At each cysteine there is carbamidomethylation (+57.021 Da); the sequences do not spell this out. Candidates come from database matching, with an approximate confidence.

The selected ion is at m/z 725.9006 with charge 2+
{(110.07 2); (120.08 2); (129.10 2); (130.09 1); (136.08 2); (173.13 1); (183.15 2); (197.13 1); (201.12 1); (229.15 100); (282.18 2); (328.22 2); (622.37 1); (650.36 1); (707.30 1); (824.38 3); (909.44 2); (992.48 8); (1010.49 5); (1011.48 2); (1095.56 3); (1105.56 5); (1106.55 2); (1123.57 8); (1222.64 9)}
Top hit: ISVVGGHSGDTIVPL
Estimated probability: 90%
Competing matches: none found
Modified residues: none | Calculated monoisotopic mass: 1449.7827 Da | Mass error: +2.7 ppm | Share of listed intensity explained: 88% | Bond coverage: 6 of 14 | Protein: Malate dehydrogenase (DASC09_022370, A0AAV5QK26) | Position in protein: 178-192
Labelled peaks:
110.07 → imm H
173.13 → a2
197.13 → internal VP
201.12 → b2
229.15 → y2
282.18 → b3-H2O
328.22 → y3
622.37 → a7
650.36 → b7
909.44 → b10
992.48 → b11-H2O
1010.49 → b11
1105.56 → b12-H2O
1123.57 → b12
1222.64 → b13

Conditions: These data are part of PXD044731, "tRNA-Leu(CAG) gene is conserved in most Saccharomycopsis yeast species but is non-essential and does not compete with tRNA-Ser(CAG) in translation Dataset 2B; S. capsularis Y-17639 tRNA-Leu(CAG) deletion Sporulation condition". The sample was prepared from Saccharomycopsis capsularis. Digest: trypsin. Spectrometer: Q Exactive. Fragment m/z values are singly charged equivalents where a charge could be assigned, and as recorded otherwise.